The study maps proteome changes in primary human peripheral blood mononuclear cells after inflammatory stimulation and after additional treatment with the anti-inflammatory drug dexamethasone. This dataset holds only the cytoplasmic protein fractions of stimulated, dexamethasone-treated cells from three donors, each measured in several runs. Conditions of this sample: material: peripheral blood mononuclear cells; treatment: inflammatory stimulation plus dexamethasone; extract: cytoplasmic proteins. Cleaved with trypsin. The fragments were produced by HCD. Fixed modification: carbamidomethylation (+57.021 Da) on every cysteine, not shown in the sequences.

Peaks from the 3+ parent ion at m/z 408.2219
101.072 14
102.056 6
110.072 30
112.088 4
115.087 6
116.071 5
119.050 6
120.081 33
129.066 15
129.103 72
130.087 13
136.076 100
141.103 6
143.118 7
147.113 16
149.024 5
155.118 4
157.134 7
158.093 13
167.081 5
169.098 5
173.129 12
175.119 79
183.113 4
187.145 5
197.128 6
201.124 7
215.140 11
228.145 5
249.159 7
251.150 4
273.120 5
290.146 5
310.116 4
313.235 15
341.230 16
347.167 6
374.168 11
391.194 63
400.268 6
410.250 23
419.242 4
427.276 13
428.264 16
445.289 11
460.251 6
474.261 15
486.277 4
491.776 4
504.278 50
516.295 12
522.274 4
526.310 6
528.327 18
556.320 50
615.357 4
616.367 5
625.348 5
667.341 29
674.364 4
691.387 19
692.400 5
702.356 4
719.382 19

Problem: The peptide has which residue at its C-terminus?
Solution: It is arginine (R).

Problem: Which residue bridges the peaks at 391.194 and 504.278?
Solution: Delta = 113.084; match: leucine or isoleucine (L/I) (residue mass 113.084).

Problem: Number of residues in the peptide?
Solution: Residue count: 10.

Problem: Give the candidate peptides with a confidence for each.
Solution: RALSQYLTDR (prob. 99%)

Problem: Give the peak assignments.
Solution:
175.119 → y1
290.146 → y2
391.194 → y3
504.278 → y4
667.341 → y5
228.145 → b2
341.230 → b3
428.264 → b4
556.320 → b5
719.382 → b6
158.093 → y1-NH3
273.120 → y2-NH3
374.168 → y3-NH3
410.250 → b4-H2O
702.356 → b6-NH3
313.235 → a3
400.268 → a4
528.327 → a5
691.387 → a6
173.129 → internal LS-CO
183.113 → internal LS-H2O
187.145 → internal LT-CO
197.128 → internal LT-H2O
201.124 → internal LS
215.140 → internal LT
101.072 → imm(Q)
112.088 → imm(R-NH3)
136.076 → imm(Y)